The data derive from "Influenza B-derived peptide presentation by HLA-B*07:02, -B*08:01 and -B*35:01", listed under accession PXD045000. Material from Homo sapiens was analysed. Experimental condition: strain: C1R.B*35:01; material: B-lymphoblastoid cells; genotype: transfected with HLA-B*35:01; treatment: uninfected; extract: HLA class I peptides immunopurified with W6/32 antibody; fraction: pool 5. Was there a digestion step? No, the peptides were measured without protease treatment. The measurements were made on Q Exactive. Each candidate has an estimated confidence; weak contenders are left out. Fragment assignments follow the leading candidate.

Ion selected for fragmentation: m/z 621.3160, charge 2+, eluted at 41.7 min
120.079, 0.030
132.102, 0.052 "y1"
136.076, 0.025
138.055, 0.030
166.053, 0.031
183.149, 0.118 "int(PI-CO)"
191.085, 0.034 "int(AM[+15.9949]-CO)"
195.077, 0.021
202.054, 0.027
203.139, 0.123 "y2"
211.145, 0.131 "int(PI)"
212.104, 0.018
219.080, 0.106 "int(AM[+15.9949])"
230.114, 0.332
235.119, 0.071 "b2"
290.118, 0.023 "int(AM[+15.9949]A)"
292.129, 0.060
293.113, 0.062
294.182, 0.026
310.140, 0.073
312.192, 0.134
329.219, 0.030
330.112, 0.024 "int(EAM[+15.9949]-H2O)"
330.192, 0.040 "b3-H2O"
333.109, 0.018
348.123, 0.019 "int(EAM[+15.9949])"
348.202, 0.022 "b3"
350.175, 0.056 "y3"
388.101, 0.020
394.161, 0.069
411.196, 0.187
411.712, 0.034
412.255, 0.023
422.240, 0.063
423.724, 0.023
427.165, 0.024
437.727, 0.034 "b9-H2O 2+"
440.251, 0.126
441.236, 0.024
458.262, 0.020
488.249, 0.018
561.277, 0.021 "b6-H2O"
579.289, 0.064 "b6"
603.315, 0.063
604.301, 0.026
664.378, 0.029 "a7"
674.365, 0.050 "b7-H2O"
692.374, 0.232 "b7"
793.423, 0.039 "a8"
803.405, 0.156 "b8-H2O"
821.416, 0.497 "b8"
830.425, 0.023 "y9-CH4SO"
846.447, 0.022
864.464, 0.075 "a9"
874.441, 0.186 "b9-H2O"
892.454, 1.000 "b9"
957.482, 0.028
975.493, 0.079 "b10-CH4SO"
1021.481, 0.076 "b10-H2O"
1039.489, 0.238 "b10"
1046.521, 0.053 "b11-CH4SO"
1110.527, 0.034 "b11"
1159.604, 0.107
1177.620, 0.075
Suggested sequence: HPISSGLEAM[+15.9949]AL - 99%
Calculated monoisotopic mass: 1240.6122 Da
Intensity explained: 66%
Taxon: Homo sapiens
Measured neutral mass: 1240.617 Da